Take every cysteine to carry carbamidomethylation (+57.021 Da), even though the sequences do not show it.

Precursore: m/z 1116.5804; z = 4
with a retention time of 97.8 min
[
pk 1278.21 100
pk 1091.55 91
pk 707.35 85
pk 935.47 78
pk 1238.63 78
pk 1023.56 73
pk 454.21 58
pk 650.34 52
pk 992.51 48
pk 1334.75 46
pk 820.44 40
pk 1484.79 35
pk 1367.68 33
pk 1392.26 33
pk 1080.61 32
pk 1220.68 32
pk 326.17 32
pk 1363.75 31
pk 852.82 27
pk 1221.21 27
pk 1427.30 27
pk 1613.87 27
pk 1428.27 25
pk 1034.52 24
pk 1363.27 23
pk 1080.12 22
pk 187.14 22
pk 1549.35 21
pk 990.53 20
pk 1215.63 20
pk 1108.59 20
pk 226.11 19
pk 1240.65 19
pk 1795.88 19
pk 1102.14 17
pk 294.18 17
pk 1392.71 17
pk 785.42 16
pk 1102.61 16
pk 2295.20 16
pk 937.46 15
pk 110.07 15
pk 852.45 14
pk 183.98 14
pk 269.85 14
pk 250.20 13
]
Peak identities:
ion	m/z
y2	294.18
y3	454.21
y5	650.34
y6	707.35
y7	820.44
y8	935.47
y9	1034.52
y10	1091.55
y11	1238.63
y12	1367.68
b8	992.51
b17++	1023.56
b18++	1080.12
b21++	1220.68
b22++	1278.21
b22+++	852.45
b23++	1334.75
b24++	1363.27
b26++	1427.30
b27++	1484.79
a2	187.14
int PLD	326.17
Potential peptides:
1) TIIEYRTDKPSRLPFLDIAPLDIGGADQEFGVDLGPVCFK (prob. 90%)
Error: +0.9 ppm; Explained intensity: 68%; From protein: Collagen alpha-2(I) chain (COL1A2, A0ABM5GML4); Precursor neutral mass: 4462.292 Da; Order not shown by the fragments: T1-D8, K9-D17, A19-L21, G25-A26, P36-V37, F39-K40

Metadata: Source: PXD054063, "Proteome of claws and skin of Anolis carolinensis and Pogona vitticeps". Species in the dataset: Anolis carolinensis and Pogona vitticeps. Sample details: material: back skin. Protease: trypsin. The instrument was Orbitrap Exploris 480, and the fragmentation method was HCD.